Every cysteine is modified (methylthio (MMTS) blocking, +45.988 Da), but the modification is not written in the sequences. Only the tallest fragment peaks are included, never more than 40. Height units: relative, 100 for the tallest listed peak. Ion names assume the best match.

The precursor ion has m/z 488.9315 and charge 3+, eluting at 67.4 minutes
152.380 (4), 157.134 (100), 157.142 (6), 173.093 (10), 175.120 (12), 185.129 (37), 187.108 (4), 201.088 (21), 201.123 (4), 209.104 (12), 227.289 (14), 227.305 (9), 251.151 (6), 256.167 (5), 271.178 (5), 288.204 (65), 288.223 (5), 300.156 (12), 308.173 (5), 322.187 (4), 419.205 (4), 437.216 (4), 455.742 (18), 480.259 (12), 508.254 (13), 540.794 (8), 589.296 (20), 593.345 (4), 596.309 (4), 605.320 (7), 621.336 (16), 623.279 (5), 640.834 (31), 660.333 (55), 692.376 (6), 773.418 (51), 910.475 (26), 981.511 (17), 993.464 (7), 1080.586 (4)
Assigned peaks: a2 157.13 | y2 288.20 | y6 660.33 | y7 773.42 | b2 185.13 | y12^2 640.83 | y8 910.48 | AE internal 201.09 | y5 589.30 | y8^2 455.74 | y9 981.51 | y1 175.12 | AEV internal 300.16 | AH internal 209.10 | AE-CO internal 173.09 | y10^2 540.79 | y11^2 605.32 | b7 692.38 | HL internal 251.15 | b3 256.17 | VAH internal 308.17 | y2-NH3 271.18 | EVAH internal 437.22 | y10 1080.59 | AHL internal 322.19 | y11-H2O^2 596.31
Match: ALAEVAHLAGEDLR
Estimated probability: 99%
PTMs: none
Chemical formula: C63H105N19O21
Bond coverage: 10 of 13
Neutral mass: 1463.773 Da
Order not shown by the fragments: A1-L2, G10-D12

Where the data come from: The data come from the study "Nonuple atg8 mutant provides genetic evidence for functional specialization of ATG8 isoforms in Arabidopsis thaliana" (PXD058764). The sample comes from Arabidopsis thaliana. Protein cleavage by trypsin. Instrument = Orbitrap Exploris 480; fragmentation = HCD.